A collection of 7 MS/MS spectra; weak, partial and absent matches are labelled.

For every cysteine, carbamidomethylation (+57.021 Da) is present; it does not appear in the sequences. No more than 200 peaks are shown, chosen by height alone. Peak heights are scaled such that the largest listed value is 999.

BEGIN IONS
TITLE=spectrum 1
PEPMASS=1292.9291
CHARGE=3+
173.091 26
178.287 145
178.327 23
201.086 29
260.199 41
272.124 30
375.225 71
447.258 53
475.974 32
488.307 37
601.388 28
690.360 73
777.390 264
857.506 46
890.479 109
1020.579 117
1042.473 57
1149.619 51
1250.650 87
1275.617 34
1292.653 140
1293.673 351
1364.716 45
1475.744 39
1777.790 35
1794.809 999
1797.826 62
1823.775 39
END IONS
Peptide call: no reliable match

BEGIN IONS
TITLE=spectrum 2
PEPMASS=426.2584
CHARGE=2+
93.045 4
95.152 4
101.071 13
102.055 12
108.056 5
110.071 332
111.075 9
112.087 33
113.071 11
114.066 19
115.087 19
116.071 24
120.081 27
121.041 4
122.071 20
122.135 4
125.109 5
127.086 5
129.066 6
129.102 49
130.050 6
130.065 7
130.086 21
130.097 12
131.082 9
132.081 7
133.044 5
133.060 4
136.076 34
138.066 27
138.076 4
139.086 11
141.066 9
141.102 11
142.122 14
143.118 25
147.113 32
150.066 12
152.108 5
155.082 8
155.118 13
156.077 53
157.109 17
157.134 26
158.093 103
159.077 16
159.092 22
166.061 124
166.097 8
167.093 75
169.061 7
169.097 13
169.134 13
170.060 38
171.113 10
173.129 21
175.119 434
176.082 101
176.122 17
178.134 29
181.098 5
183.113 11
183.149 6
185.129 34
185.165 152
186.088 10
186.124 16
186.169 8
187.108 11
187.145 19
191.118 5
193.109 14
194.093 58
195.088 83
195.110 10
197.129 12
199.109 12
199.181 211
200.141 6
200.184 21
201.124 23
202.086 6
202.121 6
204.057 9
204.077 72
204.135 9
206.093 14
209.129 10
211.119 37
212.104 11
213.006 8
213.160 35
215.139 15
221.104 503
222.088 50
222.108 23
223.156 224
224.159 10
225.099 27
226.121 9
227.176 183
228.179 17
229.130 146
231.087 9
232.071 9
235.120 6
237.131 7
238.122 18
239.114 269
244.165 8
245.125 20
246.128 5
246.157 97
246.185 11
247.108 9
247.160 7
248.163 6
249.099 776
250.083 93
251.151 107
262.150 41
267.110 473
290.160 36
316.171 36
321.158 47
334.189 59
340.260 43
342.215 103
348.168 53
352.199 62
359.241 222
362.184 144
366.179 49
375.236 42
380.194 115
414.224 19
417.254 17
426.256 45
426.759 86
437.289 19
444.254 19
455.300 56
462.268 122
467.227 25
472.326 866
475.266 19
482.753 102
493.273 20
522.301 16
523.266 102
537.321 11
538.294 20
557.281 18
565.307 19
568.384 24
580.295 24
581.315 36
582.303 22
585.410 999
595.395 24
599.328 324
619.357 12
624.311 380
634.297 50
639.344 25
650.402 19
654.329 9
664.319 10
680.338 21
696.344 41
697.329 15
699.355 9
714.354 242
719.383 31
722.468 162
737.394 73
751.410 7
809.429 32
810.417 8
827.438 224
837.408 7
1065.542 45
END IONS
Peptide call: none found

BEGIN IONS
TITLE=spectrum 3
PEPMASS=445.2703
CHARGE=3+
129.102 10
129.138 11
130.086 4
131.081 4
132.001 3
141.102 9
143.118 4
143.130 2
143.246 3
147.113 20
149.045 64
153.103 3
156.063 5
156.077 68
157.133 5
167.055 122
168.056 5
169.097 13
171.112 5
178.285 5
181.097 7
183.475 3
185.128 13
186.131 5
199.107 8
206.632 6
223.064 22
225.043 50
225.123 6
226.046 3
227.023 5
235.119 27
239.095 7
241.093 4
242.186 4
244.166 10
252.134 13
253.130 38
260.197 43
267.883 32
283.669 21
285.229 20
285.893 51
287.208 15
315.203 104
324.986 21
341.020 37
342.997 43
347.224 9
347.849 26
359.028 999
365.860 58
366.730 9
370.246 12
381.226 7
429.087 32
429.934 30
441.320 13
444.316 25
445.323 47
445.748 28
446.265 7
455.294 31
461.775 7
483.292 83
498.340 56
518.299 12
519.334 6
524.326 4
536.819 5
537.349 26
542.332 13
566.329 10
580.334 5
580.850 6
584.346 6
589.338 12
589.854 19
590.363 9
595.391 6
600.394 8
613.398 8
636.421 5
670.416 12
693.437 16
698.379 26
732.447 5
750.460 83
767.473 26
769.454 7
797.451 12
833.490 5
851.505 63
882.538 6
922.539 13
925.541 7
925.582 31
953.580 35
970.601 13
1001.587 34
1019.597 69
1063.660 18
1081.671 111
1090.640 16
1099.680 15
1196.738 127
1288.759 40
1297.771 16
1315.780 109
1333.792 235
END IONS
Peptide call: not identified

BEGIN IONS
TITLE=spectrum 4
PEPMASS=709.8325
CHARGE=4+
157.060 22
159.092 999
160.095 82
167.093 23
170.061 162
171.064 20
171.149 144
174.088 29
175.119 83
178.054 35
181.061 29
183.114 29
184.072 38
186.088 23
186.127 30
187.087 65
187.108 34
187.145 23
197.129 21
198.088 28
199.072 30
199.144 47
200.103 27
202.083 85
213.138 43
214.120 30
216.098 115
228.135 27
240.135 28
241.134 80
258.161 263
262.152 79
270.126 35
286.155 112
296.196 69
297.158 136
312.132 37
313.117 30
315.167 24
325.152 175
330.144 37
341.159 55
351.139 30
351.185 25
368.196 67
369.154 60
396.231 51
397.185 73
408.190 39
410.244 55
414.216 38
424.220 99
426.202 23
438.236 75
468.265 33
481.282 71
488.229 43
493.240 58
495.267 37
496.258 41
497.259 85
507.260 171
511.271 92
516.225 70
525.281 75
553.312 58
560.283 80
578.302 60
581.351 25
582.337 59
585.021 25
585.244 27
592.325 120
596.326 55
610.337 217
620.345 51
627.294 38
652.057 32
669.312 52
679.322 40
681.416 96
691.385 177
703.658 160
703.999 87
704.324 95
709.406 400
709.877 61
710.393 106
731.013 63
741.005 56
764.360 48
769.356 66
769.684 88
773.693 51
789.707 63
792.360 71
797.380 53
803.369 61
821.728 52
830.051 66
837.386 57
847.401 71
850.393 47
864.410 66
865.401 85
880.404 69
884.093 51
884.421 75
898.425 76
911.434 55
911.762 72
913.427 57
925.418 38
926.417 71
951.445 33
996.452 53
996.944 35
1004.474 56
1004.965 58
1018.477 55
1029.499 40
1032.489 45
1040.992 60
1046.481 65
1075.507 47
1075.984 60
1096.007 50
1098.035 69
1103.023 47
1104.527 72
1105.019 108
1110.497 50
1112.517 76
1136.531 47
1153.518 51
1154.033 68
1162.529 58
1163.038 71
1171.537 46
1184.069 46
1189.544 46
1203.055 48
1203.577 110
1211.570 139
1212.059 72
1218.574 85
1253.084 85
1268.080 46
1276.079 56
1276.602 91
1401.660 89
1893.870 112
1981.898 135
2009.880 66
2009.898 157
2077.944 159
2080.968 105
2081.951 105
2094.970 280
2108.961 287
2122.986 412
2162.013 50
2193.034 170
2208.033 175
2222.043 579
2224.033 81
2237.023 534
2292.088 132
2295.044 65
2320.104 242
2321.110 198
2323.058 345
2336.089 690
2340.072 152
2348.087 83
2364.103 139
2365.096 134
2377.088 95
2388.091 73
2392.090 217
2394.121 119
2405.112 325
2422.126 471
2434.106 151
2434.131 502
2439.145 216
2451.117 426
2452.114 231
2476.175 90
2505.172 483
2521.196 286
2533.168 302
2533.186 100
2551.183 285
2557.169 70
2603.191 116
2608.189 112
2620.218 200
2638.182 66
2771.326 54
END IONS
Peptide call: none found

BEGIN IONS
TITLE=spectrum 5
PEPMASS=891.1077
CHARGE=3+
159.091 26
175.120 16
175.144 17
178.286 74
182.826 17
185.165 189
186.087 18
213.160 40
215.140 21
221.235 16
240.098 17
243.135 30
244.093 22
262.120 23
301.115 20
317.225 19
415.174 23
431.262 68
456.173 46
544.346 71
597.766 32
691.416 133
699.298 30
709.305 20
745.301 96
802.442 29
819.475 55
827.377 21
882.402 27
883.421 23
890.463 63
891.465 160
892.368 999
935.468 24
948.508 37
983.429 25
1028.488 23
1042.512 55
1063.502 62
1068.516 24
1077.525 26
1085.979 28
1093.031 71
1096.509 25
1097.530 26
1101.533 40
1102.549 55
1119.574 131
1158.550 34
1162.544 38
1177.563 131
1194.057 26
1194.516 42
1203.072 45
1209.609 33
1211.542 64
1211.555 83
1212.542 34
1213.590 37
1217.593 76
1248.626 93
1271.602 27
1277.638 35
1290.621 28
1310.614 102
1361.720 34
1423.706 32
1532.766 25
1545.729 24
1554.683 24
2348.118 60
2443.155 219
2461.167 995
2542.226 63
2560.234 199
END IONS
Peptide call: none found

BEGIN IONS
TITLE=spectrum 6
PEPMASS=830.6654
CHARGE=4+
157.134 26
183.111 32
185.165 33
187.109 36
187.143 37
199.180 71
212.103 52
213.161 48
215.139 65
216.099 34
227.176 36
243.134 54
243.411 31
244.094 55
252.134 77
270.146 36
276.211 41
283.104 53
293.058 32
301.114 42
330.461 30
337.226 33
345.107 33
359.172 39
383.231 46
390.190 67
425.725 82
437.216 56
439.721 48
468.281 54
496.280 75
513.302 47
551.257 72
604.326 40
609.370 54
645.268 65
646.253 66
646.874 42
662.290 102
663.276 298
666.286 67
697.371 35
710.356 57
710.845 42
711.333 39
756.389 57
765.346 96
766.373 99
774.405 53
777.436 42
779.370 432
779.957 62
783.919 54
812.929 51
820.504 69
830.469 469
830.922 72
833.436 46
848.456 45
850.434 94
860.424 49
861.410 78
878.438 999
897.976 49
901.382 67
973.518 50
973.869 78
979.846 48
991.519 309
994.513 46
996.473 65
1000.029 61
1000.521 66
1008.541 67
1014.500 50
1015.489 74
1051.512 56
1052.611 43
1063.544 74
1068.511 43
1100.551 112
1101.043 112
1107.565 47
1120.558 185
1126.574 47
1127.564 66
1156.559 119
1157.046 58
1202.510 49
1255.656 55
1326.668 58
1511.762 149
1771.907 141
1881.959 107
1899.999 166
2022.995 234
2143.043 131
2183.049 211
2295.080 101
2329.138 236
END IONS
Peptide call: not identified

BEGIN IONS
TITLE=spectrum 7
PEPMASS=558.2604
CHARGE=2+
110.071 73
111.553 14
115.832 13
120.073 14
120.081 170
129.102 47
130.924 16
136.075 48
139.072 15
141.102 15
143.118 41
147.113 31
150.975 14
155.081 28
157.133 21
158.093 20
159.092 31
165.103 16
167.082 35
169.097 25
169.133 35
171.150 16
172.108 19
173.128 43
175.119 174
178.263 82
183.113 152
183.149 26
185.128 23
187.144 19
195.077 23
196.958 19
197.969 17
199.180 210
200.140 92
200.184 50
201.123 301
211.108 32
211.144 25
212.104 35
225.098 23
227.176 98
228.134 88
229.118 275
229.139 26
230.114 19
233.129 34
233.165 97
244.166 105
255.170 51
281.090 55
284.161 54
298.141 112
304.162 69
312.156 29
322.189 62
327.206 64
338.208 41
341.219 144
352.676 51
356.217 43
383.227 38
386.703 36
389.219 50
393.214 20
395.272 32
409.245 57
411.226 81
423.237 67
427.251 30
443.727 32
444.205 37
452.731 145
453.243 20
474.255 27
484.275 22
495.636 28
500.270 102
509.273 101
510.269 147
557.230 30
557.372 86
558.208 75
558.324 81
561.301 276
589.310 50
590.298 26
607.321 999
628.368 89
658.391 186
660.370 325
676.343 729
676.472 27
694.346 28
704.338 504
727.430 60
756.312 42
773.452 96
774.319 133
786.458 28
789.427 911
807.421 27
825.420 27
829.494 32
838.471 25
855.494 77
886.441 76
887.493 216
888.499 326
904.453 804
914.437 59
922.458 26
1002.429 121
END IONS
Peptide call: unknown

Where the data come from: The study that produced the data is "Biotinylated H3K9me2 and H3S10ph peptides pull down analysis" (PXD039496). Organism: Mus musculus. Proteolytic enzyme: trypsin. These spectra were measured on Orbitrap Fusion Lumos. The peak lists were processed by MaxQuant, which moves fragments of known charge to their 1+ m/z.